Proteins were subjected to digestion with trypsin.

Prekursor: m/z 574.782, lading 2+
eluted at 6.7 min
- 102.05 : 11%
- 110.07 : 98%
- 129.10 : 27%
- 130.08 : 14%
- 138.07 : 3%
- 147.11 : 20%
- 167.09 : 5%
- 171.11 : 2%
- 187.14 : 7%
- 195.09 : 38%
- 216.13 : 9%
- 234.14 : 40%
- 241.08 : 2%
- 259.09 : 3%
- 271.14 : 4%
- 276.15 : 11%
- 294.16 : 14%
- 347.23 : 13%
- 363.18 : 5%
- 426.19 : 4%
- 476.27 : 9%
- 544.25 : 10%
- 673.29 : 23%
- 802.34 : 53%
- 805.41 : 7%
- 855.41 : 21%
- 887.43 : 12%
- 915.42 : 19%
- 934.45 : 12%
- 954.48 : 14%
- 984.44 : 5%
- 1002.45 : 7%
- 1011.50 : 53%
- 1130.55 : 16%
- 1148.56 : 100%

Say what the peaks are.
147.11 (y1 +K) | 234.14 (y2 +S) | 347.23 (y3 +L) | 476.27 (y4 +E) | 855.41 (y7 +SYE) | 954.48 (y8 +V) | 1011.50 (y9 +G) | 195.09 (b2 +HG) | 294.16 (b3 +V) | 544.25 (b5 +SY) | 673.29 (b6 +E) | 802.34 (b7 +E) | 915.42 (b8 +L) | 1002.45 (b9 +S) | 129.10 (y1-H2O) | 216.13 (y2-H2O) | 276.15 (b3-H2O) | 363.18 (b4-H2O) | 984.44 (b9-H2O) | 167.09 (a2) | 887.43 (a8) | 1148.56 (precursor) | 241.08 (int EE-H2O) | 259.09 (int EE) | 102.05 (immonium E) | 110.07 (immonium H)

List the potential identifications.
1. HGVSYEELSK (high)

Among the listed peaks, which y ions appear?
y1, y2, y3, y4, y7, y8 and y9.

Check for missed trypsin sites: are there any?
No missed sites.

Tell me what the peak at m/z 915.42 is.
m/z 915.42: b8, the first 8 residues (HGVSYEEL), charge 1+.